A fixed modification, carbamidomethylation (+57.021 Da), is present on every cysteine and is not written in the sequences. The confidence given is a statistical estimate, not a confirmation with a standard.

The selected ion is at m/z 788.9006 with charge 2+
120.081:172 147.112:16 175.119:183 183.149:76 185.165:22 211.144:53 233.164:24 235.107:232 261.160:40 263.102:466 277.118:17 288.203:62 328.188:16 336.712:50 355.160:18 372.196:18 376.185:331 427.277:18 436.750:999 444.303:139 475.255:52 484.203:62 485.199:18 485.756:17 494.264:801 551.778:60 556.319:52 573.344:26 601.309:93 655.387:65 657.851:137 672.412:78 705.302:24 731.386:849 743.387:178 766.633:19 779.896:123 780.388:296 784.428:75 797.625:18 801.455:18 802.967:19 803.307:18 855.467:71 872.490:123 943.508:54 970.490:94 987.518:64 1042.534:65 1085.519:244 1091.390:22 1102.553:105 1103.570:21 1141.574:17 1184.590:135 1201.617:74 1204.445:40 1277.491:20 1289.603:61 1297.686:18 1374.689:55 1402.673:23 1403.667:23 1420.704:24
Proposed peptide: DFLVDDAEVERLR
P(correct): 0.99
Could also be: none close
Modifications: none
Chemical formula: C68H109N19O24
Precursor mass error: -1.7 ppm
Matched intensity: 88%
Backbone bonds with an ion: 12 of 12
Organism: Homo sapiens
Observed mass: 1575.787 Da
Peak labels:
120.08: F immonium
175.12: y1
233.16: FL-CO internal
235.11: a2
261.16: FL internal
263.10: b2
288.20: y2
328.19: LVD internal
376.19: b3
427.28: y3-NH3
436.75: y7++
444.30: y3
475.26: b4
485.76: y8-NH3++
494.26: y8++
551.78: y9++
556.32: y4-NH3
573.34: y4
601.31: y10++
655.39: y5-NH3
657.85: y11++
672.41: y5
705.30: b6
731.39: y12++
779.90: precursor-H2O++
780.39: precursor-NH3++
784.43: y6-NH3
801.46: y6
855.47: y7-NH3
872.49: y7
970.49: y8-NH3
987.52: y8
1085.52: y9-NH3
1102.55: y9
1184.59: y10-NH3
1201.62: y10
1289.60: b11
1297.69: y11-NH3
1374.69: a12
1402.67: b12
1403.67: b12 isotope

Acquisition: Sample species: Homo sapiens. The peptides result from digestion with trypsin. For these spectra the fragmentation method was HCD.